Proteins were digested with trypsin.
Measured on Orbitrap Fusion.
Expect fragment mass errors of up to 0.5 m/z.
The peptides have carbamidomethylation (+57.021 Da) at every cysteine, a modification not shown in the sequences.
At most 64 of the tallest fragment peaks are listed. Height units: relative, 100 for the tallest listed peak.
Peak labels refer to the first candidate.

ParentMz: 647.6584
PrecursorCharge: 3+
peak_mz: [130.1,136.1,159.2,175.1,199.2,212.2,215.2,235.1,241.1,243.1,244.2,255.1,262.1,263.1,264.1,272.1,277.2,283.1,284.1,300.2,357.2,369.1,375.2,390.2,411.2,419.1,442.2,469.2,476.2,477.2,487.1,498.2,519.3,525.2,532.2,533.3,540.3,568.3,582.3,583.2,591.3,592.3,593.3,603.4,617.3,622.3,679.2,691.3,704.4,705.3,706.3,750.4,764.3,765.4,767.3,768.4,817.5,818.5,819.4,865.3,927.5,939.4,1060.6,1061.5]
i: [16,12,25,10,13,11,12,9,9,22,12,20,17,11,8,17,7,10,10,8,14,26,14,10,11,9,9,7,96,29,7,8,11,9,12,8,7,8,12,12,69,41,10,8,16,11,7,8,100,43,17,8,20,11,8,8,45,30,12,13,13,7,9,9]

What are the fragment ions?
{"159.2": "imm W", "175.1": "y1", "215.2": "a2", "243.1": "b2", "255.1": "y2-NH3", "272.1": "y2", "357.2": "b3", "419.1": "y3", "476.2": "y4", "477.2": "y4 iso1", "540.3": "a5", "568.3": "b5", "591.3": "y5", "622.3": "b6-NH3", "704.4": "y6", "705.3": "y6 iso1", "750.4": "b7-NH3", "767.3": "b7", "817.5": "y7", "818.5": "y7 iso1", "1060.6": "y9"}

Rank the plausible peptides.
LENPNAQNGWILDGFPR, secure, 99%